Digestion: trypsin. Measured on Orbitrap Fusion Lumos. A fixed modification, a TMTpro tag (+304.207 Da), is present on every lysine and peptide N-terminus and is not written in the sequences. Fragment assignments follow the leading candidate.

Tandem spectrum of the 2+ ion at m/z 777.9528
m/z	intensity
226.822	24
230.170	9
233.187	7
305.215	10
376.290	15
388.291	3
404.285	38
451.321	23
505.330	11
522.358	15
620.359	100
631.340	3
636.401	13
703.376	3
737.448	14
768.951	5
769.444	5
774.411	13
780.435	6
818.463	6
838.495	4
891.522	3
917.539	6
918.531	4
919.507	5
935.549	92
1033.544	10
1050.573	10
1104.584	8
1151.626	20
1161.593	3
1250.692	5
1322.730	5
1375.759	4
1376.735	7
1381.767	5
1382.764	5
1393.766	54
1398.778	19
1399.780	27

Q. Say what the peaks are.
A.
305.215 → intact tag
376.290 → a1
404.285 → b1
451.321 → y1
505.330 → b2
522.358 → y2
620.359 → b3
636.401 → y3
737.448 → y4
768.951 → parent-H2O^2
769.444 → parent-NH3^2
818.463 → b5
838.495 → y5
917.539 → y6-H2O
918.531 → y6-NH3
919.507 → b6
935.549 → y6
1033.544 → b7
1050.573 → y7
1104.584 → b8
1151.626 → y8

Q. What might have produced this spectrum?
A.
#1 VTDPTTNAK [99%]

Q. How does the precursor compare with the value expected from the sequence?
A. That is an error of 0.0 ppm, since the calculated m/z is 777.9528.

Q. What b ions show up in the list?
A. b1, b2, b3, b5, b6, b7 and b8.

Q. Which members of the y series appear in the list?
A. y1, y2, y3, y4, y5, y6, y7 and y8.